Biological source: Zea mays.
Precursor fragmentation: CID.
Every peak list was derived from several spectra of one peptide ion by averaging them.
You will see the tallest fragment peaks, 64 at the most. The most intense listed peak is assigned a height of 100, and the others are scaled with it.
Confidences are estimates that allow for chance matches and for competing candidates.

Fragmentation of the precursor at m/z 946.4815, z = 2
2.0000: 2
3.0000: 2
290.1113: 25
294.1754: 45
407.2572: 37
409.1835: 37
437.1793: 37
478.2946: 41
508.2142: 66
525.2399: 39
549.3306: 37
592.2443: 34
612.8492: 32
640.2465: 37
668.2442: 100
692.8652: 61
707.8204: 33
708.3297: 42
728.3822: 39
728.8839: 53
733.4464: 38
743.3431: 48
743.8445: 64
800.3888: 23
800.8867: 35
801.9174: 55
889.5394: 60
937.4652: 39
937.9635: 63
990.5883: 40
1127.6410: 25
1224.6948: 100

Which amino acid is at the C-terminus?
Lysine (K)

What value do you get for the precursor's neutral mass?
(m/z − 1.00728) × 2 = 1890.948 Da.

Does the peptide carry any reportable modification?
Yes, report carbamidomethylation on C6.

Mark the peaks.
668.24 (b6) | 1224.69 (y12) | 508.21 (b5) | 743.84 (b15^2+i) | 937.96 (precursor-NH3^2) | 692.87 (y13^2) | 889.54 (y9) | 801.92 (y15^2) | 728.88 (y14^2+i) | 743.34 (b15^2) | 294.18 (y2) | 708.33 (b14^2+i) | 478.29 (y4) | 990.59 (y10) | 937.47 (precursor-H2O^2) | 728.38 (y14^2) | 733.45 (y7) | 407.26 (y3) | 549.33 (y5) | 640.25 (a6) | 409.18 (a4) | 437.18 (b4) | 707.82 (b14^2) | 612.85 (y12^2) | 1127.64 (y11) | 290.11 (b3)

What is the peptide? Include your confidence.
1) TGMFAC(+57.02)PHTGVALAALFK, almost certain, 99%

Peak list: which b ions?
b3, b4, b5, b6, b14 and b15.

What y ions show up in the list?
y2, y3, y4, y5, y7, y9, y10, y11, y12, y13, y14 and y15.

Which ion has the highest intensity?
The m/z 668.2442 peak is b6, meaning the first 6 residues (TGMFAC), charge 1+.

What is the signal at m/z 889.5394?
m/z 889.5394 is labelled y9, which refers to the last 9 residues (GVALAALFK), charge 1+.